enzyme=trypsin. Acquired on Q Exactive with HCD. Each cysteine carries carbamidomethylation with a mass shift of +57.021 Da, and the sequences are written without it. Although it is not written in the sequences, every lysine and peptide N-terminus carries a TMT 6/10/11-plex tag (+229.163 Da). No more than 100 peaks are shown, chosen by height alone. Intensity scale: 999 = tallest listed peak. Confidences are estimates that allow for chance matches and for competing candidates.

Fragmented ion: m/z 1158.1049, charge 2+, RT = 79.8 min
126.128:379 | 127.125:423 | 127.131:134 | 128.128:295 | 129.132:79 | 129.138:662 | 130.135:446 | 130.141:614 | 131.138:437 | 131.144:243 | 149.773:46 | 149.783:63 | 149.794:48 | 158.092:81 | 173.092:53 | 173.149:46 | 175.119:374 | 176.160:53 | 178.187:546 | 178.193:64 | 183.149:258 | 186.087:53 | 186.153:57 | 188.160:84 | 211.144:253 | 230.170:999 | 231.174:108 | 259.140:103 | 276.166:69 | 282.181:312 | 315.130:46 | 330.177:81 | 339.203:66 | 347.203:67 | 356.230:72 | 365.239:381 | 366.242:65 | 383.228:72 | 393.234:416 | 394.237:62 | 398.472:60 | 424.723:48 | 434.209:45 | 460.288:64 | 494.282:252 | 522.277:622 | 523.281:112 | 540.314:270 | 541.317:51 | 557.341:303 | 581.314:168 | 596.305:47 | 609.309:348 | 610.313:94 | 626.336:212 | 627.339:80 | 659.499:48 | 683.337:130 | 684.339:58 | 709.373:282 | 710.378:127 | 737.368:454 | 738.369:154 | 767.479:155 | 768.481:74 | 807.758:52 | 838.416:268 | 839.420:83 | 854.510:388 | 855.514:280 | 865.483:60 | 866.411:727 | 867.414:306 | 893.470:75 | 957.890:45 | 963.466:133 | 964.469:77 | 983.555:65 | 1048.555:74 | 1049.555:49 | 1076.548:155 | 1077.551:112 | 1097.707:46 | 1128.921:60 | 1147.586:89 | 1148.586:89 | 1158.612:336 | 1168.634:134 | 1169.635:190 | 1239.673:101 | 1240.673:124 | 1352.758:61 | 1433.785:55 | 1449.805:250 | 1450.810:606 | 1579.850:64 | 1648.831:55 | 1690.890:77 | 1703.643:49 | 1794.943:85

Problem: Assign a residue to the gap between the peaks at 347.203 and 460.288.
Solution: Spacing 113.085 -> leucine or isoleucine (L/I), residue mass 113.084.

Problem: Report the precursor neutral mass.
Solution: Mass (neutral) 2314.195 Da, computed as (m/z − 1.00728) × 2.

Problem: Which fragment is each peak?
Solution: reporter (126.128), reporter (127.125), reporter (127.131), reporter (128.128), reporter (129.132), reporter (129.138), reporter (130.135), reporter (130.141), reporter (131.138), reporter (131.144), y1-NH3 (158.092), int AT (173.092), y1 (175.119), int PL-CO (183.149), int GQ (186.087), int PL (211.144), cleaved tag (230.170), cleaved tag isotope (231.174), y2-NH3 (259.140), y2 (276.166), int PLA (282.181), int GQE (315.130), y3-NH3 (330.177), int PLAG (339.203), y3 (347.203), a1 (365.239), a1 isotope (366.242), int PLAT (383.228), b1 (393.234), b1 isotope (394.237), y4 (460.288), a2 (494.282), b2 (522.277), b2 isotope (523.281), y5-NH3 (540.314), y5-NH3 isotope (541.317), y5 (557.341), a3 (581.314), int PLAGQE (596.305), b3 (609.309), b3 isotope (610.313), a4 (709.373), a4 isotope (710.378), b4 (737.368), b4 isotope (738.369), y7 (767.479), y7 isotope (768.481), a5 (838.416), a5 isotope (839.420), y8 (854.510), y8 isotope (855.514), b5 (866.411), b5 isotope (867.414), b6 (963.466), b6 isotope (964.469), y9 (983.555), a7 (1048.555), a7 isotope (1049.555), b7 (1076.548), b7 isotope (1077.551), b8 (1147.586), b8 isotope (1148.586), y11 (1168.634), y11 isotope (1169.635), y12 (1239.673), y12 isotope (1240.673), y13 (1352.758), y14 (1449.805)

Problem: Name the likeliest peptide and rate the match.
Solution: YESQEPLAGQESPLPLATR
Chance of being right: 0.99